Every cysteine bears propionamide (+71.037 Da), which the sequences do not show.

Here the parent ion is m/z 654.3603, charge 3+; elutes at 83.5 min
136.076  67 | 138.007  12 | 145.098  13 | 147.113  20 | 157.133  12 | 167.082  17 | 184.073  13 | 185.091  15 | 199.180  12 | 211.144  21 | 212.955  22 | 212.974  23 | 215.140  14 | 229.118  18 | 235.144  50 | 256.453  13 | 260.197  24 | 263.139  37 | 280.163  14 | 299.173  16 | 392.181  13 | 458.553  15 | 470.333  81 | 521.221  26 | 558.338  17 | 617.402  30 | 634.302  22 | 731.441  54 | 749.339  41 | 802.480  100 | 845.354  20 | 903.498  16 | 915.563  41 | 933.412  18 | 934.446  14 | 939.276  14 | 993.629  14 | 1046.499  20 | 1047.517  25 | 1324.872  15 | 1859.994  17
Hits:
1. YVEELDPSLLANFPLLK	0.99
Modifications: none | Chemical formula: C93H145N19O27 | Calculated mass: 1960.0557 Da | Share of listed intensity explained: 71% | Backbone bonds with an ion: 14 of 16 | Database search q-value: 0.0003 | Order not shown by the fragments: Y1-V2, P14-L15
Annotated peaks:
- y7, 802.480
- y4, 470.333
- Imm-Y, 136.076
- y6, 731.441
- a2, 235.144
- y8, 915.563
- b6, 749.339
- b2, 263.139
- y5, 617.402
- b4, 521.221
- y2, 260.197
- b5, 634.302
- int. PL, 211.144
- y1, 147.113
- b9, 1046.499
- b8, 933.412
- int. VE, 229.118
- y10^2, 558.338
- int. PS-H2O, 167.082
- int. LAN, 299.173
- int. PS, 185.091
- b3, 392.181

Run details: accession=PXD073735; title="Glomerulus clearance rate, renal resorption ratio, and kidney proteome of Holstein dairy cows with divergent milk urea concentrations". Taxon: Bos taurus. Experimental condition: strain: German Holstein; material: kidney cortex and medulla; medium: total mixed ration, 15% crude protein. The protein sample was treated with trypsin for digestion. Analysis was carried out on Q Exactive HF.